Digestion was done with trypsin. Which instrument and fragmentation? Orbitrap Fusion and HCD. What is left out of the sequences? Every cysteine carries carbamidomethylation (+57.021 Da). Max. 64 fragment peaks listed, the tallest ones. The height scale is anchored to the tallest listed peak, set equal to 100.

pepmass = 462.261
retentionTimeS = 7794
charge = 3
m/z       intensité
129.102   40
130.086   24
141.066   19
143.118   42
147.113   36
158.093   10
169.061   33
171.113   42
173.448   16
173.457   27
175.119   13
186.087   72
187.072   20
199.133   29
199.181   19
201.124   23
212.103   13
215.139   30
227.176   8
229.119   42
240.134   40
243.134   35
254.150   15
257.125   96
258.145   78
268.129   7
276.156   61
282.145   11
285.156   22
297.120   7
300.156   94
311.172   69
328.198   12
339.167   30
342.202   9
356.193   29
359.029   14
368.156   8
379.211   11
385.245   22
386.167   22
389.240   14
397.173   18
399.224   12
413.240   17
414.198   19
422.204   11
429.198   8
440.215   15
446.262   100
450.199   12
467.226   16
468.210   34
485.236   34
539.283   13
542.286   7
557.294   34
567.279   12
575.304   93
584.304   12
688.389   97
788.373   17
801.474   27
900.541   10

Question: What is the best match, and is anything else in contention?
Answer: {"ANAVEVLLEGLEK": "99%"}

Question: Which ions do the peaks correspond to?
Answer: 129.10 (y1-H2O), 130.09 (y1-NH3), 143.12 (internal AV-CO), 147.11 (y1), 158.09 (a2), 169.06 (b2-NH3), 171.11 (internal AV), 186.09 (b2), 187.07 (internal EG), 199.18 (internal LL-CO), 201.12 (internal VE-CO), 215.14 (internal LE-CO), 227.18 (internal LL), 229.12 (internal VE), 243.13 (internal LE), 257.13 (b3), 258.15 (y2-H2O), 276.16 (y2), 282.15 (internal AVE-H2O), 285.16 (internal NAV), 300.16 (internal AVE), 328.20 (a4), 339.17 (b4-NH3), 342.20 (internal EVL), 356.19 (b4), 389.24 (y3), 399.22 (internal AVEV), 413.24 (internal LLEG), 414.20 (internal NAVE), 429.20 (internal EGLE), 446.26 (y4), 467.23 (b5-H2O), 468.21 (b5-NH3), 485.24 (b5), 557.29 (y5-H2O), 567.28 (b6-NH3), 575.30 (y5), 584.30 (b6), 688.39 (y6), 801.47 (y7), 900.54 (y8)

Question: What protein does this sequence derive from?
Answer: Glutamine--fructose-6-phosphate aminotransferase [isomerizing] (glmS, Q8RG65), residues 12 to 24.

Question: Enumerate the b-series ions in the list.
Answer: b2, b3, b4, b5 and b6.

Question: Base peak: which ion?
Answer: m/z: 446.262 | Ion: y4 | Description: the last 4 residues (GLEK), charge 1+